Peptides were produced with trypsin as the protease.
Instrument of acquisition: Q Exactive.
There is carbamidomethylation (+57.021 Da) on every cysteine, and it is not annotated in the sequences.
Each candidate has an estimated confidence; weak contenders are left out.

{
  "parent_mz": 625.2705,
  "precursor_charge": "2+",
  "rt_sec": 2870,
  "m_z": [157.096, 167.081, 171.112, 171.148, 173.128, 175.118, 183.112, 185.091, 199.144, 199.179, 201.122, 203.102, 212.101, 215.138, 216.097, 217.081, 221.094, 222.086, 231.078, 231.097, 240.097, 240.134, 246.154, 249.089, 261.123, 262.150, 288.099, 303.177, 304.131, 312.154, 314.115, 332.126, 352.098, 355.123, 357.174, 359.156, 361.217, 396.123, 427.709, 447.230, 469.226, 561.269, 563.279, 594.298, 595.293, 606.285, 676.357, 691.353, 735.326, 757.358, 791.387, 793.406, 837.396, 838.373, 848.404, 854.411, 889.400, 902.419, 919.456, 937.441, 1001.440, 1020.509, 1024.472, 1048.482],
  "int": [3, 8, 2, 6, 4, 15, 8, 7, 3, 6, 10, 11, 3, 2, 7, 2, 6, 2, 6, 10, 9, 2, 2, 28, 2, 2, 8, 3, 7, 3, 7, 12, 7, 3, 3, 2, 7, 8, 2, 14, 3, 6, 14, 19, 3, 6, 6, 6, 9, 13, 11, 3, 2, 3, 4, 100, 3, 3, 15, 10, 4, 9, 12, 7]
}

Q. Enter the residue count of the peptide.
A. A total of 10 residues.

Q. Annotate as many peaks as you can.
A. y_1 +R (175.118) | y_2 +A (246.154) | y_4 +SN (447.230) | y_5 +F (594.298) | y_6 +Y (757.358) | y_7 +P (854.411) | y_7++ (427.709) | y_8 +M(+15.99) (1001.440) | b_2 +M(+15.99)T (249.089) | b_3 +M(+15.99) (396.123) | y_8-CH4SO (937.441) | b_2-CH4SO (185.091) | b_2-H2O (231.078) | b_3-CH4SO (332.126) | a_2 (221.094) | internal PY (261.123)

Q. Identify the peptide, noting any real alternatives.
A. M(+15.99)TM(+15.99)PYFSNAR (very strong)